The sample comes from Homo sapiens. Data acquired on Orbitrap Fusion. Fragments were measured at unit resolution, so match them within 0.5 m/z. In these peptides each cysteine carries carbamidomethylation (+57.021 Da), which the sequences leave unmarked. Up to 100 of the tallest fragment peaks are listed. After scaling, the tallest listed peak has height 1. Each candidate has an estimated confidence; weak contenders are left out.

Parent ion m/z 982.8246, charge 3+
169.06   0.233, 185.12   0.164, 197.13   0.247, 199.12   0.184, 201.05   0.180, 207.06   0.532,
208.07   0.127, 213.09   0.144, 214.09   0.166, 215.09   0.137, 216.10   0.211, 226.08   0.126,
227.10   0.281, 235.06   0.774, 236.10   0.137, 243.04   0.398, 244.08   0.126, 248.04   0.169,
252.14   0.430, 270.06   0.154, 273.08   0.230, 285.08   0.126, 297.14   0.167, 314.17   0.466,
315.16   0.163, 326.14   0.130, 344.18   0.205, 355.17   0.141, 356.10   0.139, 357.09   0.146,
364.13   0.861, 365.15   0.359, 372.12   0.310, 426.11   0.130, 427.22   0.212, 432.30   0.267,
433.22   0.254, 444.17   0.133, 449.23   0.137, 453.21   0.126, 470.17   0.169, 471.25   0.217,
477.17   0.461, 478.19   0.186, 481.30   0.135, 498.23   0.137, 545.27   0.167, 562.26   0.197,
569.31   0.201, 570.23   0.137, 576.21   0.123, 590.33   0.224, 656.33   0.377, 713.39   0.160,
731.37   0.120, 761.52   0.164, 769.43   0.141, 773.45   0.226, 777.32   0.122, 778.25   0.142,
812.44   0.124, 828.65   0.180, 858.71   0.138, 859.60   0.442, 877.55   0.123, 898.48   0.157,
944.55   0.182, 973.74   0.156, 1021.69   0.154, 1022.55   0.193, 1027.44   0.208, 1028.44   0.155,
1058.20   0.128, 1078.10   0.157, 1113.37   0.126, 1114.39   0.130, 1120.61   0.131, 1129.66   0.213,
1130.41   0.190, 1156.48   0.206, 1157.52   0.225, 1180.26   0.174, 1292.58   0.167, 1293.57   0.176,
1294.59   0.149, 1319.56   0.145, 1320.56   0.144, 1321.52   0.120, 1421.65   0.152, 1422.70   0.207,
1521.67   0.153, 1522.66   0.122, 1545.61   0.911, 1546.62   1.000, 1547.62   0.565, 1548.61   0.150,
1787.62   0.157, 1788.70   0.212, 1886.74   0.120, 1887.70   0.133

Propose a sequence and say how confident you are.
YAELLVSQGVVNQPEYEEEISK[+8.0142]YDK[+8.0142]
Assignment confidence: 0.99
Close rivals: n/a

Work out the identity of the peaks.
270.06: y2
433.22: y3
569.31: y4
656.33: y5
769.43: y6
898.48: y7
1027.44: y8
1156.48: y9
1319.56: y10
1545.61: y12
773.45: y12++
1886.74: y15
1129.66: y19++
235.06: b2
364.13: b3
477.17: b4
590.33: b5
252.14: y2-H2O
207.06: a2
449.23: a4
562.26: a5
478.19: b4 isotope
1028.44: y8 isotope
1320.56: y10 isotope
1546.62: y12 isotope
1887.70: y15 isotope

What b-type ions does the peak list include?
b2, b3, b4 and b5.

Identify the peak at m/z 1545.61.
m/z 1545.61, ion y12, the last 12 residues (PEYEEEISKYDK), charge 1+.